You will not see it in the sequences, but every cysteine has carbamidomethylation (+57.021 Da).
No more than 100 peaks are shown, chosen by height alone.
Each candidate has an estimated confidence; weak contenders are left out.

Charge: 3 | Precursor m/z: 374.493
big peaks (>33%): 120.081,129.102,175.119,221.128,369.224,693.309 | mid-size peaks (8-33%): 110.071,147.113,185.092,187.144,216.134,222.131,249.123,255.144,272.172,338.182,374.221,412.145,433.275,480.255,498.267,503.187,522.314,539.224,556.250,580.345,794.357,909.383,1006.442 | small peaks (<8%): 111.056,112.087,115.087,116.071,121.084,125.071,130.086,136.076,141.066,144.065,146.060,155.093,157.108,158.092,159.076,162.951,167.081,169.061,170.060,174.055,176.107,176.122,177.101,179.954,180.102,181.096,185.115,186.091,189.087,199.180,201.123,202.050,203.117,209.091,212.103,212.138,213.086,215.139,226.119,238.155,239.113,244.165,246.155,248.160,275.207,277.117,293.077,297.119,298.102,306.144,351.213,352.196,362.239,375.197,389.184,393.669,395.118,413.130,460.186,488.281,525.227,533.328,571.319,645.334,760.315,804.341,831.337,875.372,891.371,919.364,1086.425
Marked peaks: y1 +R (175.119); y2 +Y (338.182); y3 +W(+31.99) (556.250); y4 +H (693.309); y5 +T (794.357); y6 +D (909.383); y7 +P (1006.442); b2 +DP (213.086); y1-H2O (157.108); y1-NH3 (158.092); y3-NH3 (539.224); y6-H2O (891.371); a2 (185.092); immonium H (110.071); immonium R-NH3 (112.087); immonium Y (136.076); y1 M+1 (176.122)
Suggested sequence: DPDTHW(+31.99)YR [fairly high]
Modified residues: dioxidation on W6
Chemical formula: C49H64N14O17
Explained intensity: 26%
Bond coverage: 7 of 7

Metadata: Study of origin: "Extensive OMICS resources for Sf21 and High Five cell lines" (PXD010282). Species listed for the study: Spodoptera frugiperda and Trichoplusia ni. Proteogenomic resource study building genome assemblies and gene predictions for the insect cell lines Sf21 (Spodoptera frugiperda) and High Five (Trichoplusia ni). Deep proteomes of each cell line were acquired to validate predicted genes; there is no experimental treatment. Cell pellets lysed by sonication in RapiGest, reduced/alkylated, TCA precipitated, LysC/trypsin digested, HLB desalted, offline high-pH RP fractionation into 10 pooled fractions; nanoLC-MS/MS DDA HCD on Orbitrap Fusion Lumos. Conditions of this sample: strain: Sf21; material: cells; extract: tryptic peptides, high pH reversed-phase prefractionated; method: MaxQuant Andromeda peak list, HCD FTMS. Proteolysis: trypsin. These are deconvoluted peaks, so an ion of higher charge, the precursor included, can appear at its 1+ m/z.